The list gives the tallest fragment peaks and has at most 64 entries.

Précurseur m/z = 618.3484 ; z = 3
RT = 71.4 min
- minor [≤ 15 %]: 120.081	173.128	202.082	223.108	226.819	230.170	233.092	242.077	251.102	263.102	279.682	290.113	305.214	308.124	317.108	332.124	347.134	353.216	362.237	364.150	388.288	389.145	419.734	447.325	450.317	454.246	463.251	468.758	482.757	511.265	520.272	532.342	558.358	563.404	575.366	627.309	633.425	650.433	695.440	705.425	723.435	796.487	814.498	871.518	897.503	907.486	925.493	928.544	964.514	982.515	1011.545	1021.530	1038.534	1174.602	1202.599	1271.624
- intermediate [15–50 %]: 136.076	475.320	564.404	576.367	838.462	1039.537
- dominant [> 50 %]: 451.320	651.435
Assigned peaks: 120.081 -> immonium F, 136.076 -> immonium Y, 202.082 -> internal SGG, 223.108 -> internal YS-CO, 233.092 -> internal YS-H2O, 251.102 -> internal YS, 263.102 -> internal FD, 290.113 -> internal GYS-H2O, 305.214 -> tag ion, 308.124 -> internal GYS, 317.108 -> internal DSGG, 362.237 -> b1, 364.150 -> internal TFD, 447.325 -> a2, 451.320 -> y1, 475.320 -> b2, 558.358 -> b3-H2O, 564.404 -> y2, 576.367 -> b3, 633.425 -> y3-H2O, 651.435 -> y3, 695.440 -> a4, 705.425 -> b4-H2O, 723.435 -> b4, 796.487 -> y4-H2O, 814.498 -> y4, 838.462 -> b5, 871.518 -> y5, 897.503 -> a6, 907.486 -> b6-H2O, 925.493 -> b6, 928.544 -> y6, 964.514 -> b7-H2O, 982.515 -> b7, 1011.545 -> a8, 1021.530 -> b8-H2O, 1039.537 -> b8, 1174.602 -> a9, 1202.599 -> b9, 1271.624 -> b10-H2O
Matches:
  [TMTpro]-GITFDSGGYSIK[TMTpro]	99%
Mods: a TMTpro tag on the N-terminus and a TMTpro tag on K12
Calculated monoisotopic mass: 1852.0228 Da
Bond coverage: 11 of 11
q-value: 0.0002
Order not fixed by the main ion series: none

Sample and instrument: Proteins were proteolysed with trypsin. Spectrometer: Orbitrap Fusion Lumos.